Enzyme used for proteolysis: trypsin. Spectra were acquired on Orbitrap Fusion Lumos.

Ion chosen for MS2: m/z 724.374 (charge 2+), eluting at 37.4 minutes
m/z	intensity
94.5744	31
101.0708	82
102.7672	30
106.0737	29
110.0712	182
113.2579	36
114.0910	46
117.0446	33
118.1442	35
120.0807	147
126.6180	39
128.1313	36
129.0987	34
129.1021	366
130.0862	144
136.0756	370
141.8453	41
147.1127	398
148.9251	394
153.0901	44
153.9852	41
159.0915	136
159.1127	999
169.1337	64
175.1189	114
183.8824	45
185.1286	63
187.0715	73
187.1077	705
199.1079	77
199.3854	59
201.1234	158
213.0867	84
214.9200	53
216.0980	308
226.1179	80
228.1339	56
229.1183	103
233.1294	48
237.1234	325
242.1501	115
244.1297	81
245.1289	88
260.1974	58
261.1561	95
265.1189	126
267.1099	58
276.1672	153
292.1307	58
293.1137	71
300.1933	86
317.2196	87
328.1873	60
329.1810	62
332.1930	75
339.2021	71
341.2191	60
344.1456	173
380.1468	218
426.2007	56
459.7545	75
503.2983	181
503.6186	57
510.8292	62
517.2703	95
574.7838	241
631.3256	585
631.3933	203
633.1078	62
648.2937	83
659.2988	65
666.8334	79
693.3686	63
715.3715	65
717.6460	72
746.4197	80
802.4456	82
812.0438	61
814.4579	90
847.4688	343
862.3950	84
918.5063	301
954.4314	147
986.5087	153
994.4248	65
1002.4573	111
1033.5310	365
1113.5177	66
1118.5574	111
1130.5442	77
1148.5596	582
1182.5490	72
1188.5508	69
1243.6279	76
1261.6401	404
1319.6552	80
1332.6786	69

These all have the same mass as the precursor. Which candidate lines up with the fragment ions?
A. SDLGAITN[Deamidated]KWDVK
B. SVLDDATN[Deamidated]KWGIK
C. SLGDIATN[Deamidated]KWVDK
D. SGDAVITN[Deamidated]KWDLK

Choice B (SVLDDATN[Deamidated]KWGIK). Matched b and y ion counts: 1 for A, 18 for B, 2 for C and 3 for D.

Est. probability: 99%
Identified fragments: {"129.1021": "y(1)-H2O", "130.0862": "y(1)-NH3", "147.1127": "y(1)", "159.0915": "Imm-W", "159.1127": "a(2)", "187.0715": "internal-DA", "187.1077": "b(2)", "201.1234": "internal-LD-CO", "229.1183": "internal-LD", "244.1297": "internal-N[Deamidated]K", "260.1974": "y(2)", "300.1933": "b(3)", "317.2196": "y(3)", "328.1873": "internal-VLD", "344.1456": "internal-LDD", "459.7545": "y(8)++", "503.2983": "y(4)", "517.2703": "y(9)++", "574.7838": "y(10)++", "631.3256": "y(11)++", "631.3933": "y(5)", "715.3715": "prec-H2O++", "746.4197": "y(6)", "847.4688": "y(7)", "918.5063": "y(8)", "1033.5310": "y(9)", "1113.5177": "b(10)-H2O", "1130.5442": "y(10)-H2O", "1148.5596": "y(10)", "1188.5508": "b(11)", "1243.6279": "y(11)-H2O", "1261.6401": "y(11)"}